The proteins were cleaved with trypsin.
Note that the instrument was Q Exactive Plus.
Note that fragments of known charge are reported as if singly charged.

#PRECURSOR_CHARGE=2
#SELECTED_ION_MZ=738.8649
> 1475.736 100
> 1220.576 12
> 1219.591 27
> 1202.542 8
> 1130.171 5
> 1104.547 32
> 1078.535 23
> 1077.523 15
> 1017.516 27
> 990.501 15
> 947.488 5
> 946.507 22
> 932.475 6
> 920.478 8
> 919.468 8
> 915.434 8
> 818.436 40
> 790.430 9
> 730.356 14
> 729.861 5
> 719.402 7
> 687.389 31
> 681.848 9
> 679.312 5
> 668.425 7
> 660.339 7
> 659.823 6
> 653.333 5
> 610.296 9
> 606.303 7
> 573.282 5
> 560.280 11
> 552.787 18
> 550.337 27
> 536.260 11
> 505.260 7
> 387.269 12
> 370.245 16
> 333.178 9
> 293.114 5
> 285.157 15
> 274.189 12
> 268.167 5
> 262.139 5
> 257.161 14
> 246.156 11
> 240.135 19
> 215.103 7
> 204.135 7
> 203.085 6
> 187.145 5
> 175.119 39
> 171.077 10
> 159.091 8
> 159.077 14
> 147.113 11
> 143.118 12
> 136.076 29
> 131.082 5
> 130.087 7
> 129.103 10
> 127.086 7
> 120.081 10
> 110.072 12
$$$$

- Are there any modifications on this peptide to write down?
  None.

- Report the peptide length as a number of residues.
  It contains 13 residues.

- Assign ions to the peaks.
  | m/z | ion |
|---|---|
| 175.119 | y1 |
| 274.189 | y2 |
| 387.269 | y3 |
| 550.337 | y4 |
| 687.389 | y5 |
| 818.436 | y6 |
| 946.507 | y7 |
| 1017.516 | y8 |
| 1104.547 | y9 |
| 552.787 | y9^2 |
| 1219.591 | y10 |
| 610.296 | y10^2 |
| 659.823 | y11^2 |
| 159.077 | b2 |
| 257.161 | y2-NH3 |
| 370.245 | y3-NH3 |
| 1202.542 | y10-NH3 |
| 240.135 | b3-H2O |
| 131.082 | a2 |
| 729.861 | prec-H2O^2 |
| 730.356 | prec-NH3^2 |
| 215.103 | VD internal |
| 110.072 | Imm-H |
| 136.076 | Imm-Y |

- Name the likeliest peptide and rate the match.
  GTVDSAQMHYIVR
Confidence in the match: secure, 99%
Not ruled out: none

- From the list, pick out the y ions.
  y1, y2, y3, y4, y5, y6, y7, y8, y9, y10 and y11.

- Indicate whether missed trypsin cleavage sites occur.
  No missed cleavages.

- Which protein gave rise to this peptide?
  Peptidase T (pepT, A0A3R8ZZW4), residues 268 to 280; the same sequence is also encoded elsewhere (other genes: 1).

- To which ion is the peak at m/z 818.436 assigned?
  That's y6 at m/z 818.436, in other words the last 6 residues (MHYIVR), charge 1+.